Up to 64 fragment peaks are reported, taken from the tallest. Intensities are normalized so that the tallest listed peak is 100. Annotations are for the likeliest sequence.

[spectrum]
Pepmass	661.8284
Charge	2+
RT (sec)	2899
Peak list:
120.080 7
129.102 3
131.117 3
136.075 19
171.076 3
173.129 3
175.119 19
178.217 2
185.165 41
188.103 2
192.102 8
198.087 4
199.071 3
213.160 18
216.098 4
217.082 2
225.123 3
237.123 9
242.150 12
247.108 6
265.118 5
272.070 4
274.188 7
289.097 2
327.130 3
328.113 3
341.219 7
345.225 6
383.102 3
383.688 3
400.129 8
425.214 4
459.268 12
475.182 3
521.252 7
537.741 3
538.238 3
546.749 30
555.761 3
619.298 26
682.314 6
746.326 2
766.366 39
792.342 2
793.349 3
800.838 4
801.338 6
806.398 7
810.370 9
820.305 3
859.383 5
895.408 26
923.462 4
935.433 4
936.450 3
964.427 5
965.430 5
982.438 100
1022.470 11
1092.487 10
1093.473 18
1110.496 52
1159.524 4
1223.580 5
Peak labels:
m/z 175.119: y1 +R
m/z 274.188: y2 +V
m/z 345.225: y3 +A
m/z 459.268: y4 +N
m/z 619.298: y5 +C[Carbamidomethyl]
m/z 766.366: y6 +F
m/z 383.688: y6^2
m/z 895.408: y7 +E
m/z 982.438: y8 +S
m/z 1110.496: y9 +Q
m/z 1223.580: y10 +L
m/z 213.160: b2 +VL
m/z 341.219: b3 +Q
m/z 964.427: y8-H2O
m/z 1092.487: y9-H2O
m/z 1093.473: y9-NH3
m/z 546.749: y9-H2O^2
m/z 185.165: a2
m/z 188.103: QS-CO internal
m/z 198.087: QS-H2O internal
m/z 199.071: SE-H2O internal
m/z 216.098: QS internal
m/z 217.082: SE internal
m/z 242.150: LQ internal
m/z 120.080: imm(F)
m/z 965.430: y8-H2O isotope
Match: VLQSEFC[Carbamidomethyl]NAVR
Confidence in the match: secure
Modifications: carbamidomethylation on C7
Intensity explained: 72%
Bond coverage: 10 of 10
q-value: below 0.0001
Protein's organism: Homo sapiens
Neutral mass: 1321.642 Da
Residues whose order the peaks leave open: none
Probable co-eluting peptide: YTVQDESHSEWVSC[Carbamidomethyl]VR, charge 3, m/z 661.29; its peaks: b2 265.118, y4 521.252, y6 806.398, y7 935.433, y8 1022.470, y9 1159.524

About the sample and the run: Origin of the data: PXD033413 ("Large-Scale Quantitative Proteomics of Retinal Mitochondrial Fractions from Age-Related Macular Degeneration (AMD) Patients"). Taxon: Homo sapiens. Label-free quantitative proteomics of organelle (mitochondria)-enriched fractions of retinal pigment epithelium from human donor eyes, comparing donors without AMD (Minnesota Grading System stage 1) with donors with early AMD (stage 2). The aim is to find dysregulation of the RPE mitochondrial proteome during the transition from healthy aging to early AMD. Sample details: material: retinal pigment epithelium, organelle-enriched fraction; clinical group: early AMD (Minnesota Grading System stage 2). Protein cleavage by trypsin. Instrument: Orbitrap Fusion Lumos.